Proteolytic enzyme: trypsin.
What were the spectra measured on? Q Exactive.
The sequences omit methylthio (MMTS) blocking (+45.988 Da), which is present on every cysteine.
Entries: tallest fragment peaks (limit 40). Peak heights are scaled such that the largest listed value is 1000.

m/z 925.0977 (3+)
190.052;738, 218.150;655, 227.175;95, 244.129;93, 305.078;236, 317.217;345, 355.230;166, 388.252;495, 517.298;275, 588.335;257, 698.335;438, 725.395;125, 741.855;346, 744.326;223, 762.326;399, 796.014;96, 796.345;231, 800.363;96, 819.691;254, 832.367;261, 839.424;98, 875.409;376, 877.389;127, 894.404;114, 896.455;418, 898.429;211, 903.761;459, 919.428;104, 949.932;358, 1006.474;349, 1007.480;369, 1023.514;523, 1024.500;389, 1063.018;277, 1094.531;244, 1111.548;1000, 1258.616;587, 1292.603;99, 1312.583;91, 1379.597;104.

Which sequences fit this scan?
(+42.01)-M(+15.99)DTDKLISEAESHFSQGNHAEAVAK
Confidence: confident, 99%

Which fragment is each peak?
b(1) = 190.052, y(2) = 218.150, internal LI = 227.175, internal DK = 244.129, b(2) = 305.078, y(3) = 317.217, y(4) = 388.252, y(5) = 517.298, y(6) = 588.335, y(13)(2+) = 698.335, y(7) = 725.395, y(14)(2+) = 741.855, b(6)-18 = 744.326, b(6) = 762.326, y(8) = 839.424, b(7) = 875.409, y(9) = 896.455, precursor-64(3+) = 903.761, precursor-17(3+) = 919.428, y(18)(2+) = 949.932, y(19)(2+) = 1006.474, y(10)-17 = 1007.480, y(10) = 1024.500, y(20)(2+) = 1063.018, y(11)-17 = 1094.531, y(11) = 1111.548, y(12) = 1258.616, y(24)(2+) = 1292.603

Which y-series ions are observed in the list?
y2, y3, y4, y5, y6, y7, y8, y9, y10, y11, y12, y13, y14, y18, y19, y20 and y24.

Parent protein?
[PIN+] prion protein RNQ1 (RNQ1, P25367), residues 1 to 25.

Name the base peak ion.
m/z: 1111.548 | Ion: y(11) | Description: the last 11 residues (SQGNHAEAVAK), charge 1+